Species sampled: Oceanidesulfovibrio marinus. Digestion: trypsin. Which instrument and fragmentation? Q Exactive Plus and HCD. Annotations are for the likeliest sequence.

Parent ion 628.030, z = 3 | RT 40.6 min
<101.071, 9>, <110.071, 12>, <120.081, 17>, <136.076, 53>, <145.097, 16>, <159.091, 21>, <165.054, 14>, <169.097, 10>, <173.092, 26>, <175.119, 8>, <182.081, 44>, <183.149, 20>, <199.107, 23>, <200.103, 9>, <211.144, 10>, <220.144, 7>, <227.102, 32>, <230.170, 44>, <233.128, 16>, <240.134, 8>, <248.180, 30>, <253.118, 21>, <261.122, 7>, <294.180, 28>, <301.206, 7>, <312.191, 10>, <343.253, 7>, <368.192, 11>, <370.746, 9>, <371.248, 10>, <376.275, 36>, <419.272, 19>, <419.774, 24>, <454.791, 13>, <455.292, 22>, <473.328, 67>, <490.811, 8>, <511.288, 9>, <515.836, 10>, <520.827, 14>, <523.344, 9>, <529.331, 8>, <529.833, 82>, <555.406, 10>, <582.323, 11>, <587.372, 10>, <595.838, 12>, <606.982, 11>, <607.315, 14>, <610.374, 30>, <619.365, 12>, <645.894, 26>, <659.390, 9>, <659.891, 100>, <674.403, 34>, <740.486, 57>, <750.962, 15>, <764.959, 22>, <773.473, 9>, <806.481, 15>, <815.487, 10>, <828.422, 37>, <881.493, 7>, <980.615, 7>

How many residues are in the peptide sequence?
It contains 13 residues.

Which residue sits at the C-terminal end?
Residue: tyrosine (Y).

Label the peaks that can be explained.
y1 +Y 182.081, y2 +A 253.118, b1 +[TMT6plex]-A 301.206, b6 2+ 529.833, b8 2+ +PY 659.891, b10 2+ +PI 764.959, b11 2+ +T 815.487, b6-H2O 2+ 520.827, b11-H2O 2+ 806.481, PIT-H2O internal 294.180, PIT internal 312.191, imm. Y 136.076, whole tag 230.170

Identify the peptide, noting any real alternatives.
[TMT6plex]-AIETGK[TMT6plex]PYPITAY (prob. 99%)

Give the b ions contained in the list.
b1, b6, b8, b10 and b11.

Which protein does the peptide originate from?
Thiosulfate reductase (E8L03_06385, A0ABX6NEI8), residues 380 to 392; it is shared, with other genes numbering 1.

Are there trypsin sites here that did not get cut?
The peptide contains none.